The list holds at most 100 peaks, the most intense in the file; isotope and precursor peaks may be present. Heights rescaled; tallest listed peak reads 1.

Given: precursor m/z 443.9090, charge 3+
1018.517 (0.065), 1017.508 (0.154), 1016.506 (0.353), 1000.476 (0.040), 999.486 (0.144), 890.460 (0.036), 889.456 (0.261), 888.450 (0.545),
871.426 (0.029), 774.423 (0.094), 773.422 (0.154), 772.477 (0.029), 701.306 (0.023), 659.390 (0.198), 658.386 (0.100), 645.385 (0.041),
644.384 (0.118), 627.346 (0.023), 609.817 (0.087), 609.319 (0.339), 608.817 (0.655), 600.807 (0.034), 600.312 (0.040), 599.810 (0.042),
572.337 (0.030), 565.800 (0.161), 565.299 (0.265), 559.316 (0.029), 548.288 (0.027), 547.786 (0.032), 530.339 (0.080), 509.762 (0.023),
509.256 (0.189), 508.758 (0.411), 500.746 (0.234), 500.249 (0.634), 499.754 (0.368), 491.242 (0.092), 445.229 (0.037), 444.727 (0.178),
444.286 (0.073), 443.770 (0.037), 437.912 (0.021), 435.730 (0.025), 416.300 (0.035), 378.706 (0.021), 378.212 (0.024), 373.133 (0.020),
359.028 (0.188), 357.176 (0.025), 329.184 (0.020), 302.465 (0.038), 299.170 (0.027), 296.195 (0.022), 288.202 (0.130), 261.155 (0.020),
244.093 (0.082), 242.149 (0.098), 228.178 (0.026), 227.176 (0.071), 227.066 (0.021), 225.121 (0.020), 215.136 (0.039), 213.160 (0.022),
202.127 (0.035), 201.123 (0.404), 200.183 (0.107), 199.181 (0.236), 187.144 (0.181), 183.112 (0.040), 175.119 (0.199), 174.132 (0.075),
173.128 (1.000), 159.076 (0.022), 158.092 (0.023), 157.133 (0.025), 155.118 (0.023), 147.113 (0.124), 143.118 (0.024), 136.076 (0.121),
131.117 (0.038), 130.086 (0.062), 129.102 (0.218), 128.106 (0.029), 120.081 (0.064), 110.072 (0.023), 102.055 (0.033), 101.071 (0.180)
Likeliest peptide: ISIQDENNKLR (very strong)
PTMs: none
Formula: C55H96N18O20
Error: +0.3 ppm
Backbone bonds with an ion: 10 of 10
Neutral mass: 1328.705 Da
Order not fixed by the main ion series: none
Annotation: imm. Q = 101.07 | imm. E = 102.06 | y(1)-NH3 = 158.09 | a(2) = 173.13 | a(2) 13C = 174.13 | y(1) = 175.12 | b(2)-H2O = 183.11 | b(2) = 201.12 | b(2) 13C = 202.13 | int(IQ) = 242.15 | int(QD) = 244.09 | y(2) = 288.20 | b(3)-H2O = 296.20 | int(IQD) = 357.18 | int(QDE) = 373.13 | y(6)-H2O^2 = 378.21 | y(6)-NH3^2 = 378.71 | y(3) = 416.30 | y(7)-H2O^2 = 435.73 | y(8)-H2O^2 = 499.75 | y(8)-NH3^2 = 500.25 | y(8)-NH3^2 13C = 500.75 | y(8)^2 = 508.76 | y(8)^2 13C = 509.26 | y(8)^2 13C2 = 509.76 | y(4) = 530.34 | y(9)^2 = 565.30 | y(9)^2 13C = 565.80 | y(10)-H2O^2 = 599.81 | y(10)-H2O^2 13C = 600.31 | y(10)^2 = 608.82 | y(10)^2 13C = 609.32 | y(10)^2 13C2 = 609.82 | y(5)-NH3 = 627.35 | y(5) = 644.38 | y(5) 13C = 645.39 | y(6) = 773.42 | y(6) 13C = 774.42 | y(7)-NH3 = 871.43 | y(7) = 888.45 | y(7) 13C = 889.46 | y(7) 13C2 = 890.46 | y(8)-NH3 = 999.49 | y(8) = 1016.51 | y(8) 13C = 1017.51 | y(8) 13C2 = 1018.52

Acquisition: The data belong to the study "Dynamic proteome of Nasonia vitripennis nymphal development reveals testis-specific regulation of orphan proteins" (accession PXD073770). Material from Nasonia vitripennis was analysed. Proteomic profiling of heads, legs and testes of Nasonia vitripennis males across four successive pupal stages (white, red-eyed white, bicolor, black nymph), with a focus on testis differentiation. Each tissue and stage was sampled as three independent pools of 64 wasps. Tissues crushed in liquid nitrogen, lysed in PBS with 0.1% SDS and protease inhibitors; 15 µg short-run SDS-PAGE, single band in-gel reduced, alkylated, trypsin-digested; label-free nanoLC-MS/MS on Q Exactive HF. The digest was prepared with trypsin. Data were collected on Q Exactive HF.